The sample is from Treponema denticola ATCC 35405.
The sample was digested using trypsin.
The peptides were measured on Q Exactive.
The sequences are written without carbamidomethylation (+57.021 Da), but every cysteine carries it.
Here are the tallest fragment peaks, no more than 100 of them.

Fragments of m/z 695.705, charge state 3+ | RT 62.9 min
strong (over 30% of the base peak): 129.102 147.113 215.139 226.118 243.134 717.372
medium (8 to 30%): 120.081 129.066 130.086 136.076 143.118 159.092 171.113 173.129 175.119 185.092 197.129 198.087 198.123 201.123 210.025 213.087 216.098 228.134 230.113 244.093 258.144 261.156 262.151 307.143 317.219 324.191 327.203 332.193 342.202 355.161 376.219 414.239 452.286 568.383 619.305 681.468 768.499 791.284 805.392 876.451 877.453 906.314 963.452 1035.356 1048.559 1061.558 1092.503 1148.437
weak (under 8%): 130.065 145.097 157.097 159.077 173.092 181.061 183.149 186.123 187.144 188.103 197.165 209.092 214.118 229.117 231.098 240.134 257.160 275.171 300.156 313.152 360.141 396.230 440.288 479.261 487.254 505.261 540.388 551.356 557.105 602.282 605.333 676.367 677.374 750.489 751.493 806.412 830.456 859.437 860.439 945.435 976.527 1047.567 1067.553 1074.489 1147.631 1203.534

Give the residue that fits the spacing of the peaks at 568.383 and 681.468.
Difference 113.085, in line with leucine or isoleucine (L/I) (residue mass 113.084).

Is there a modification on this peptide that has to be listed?
No, nothing to report.

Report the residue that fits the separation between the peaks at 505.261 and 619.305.
A gap of 114.044 fits asparagine (N), residue mass 114.043.

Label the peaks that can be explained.
- 147.113: y1 +K
- 275.171: y2 +Q
- 376.219: y3 +T
- 505.261: y4 +E
- 619.305: y5 +N
- 805.392: y6 +W
- 963.452: y8 +GT
- 1092.503: y9 +E
- 568.383: b5
- 681.468: b6 +L
- 768.499: b7 +S
- 129.102: y1-H2O
- 130.086: y1-NH3
- 257.160: y2-H2O
- 258.144: y2-NH3
- 487.254: y4-H2O
- 602.282: y5-NH3
- 945.435: y8-H2O
- 1074.489: y9-H2O
- 1203.534: y10-NH3
- 452.286: b4-NH3
- 551.356: b5-NH3
- 750.489: b7-H2O
- 540.388: a5
- 313.152: int(SPQ)
- 327.203: int(LNV)
- 355.161: int(PQE)
- 440.288: int(LLNV)
- 159.092: immonium W

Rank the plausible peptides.
KLLNVLSPQEGTWNETQK
Posterior probability: 99%
Alternative assignments: none in contention

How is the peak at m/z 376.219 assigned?
At m/z 376.219: y3, corresponding to the last 3 residues (TQK), charge 1+.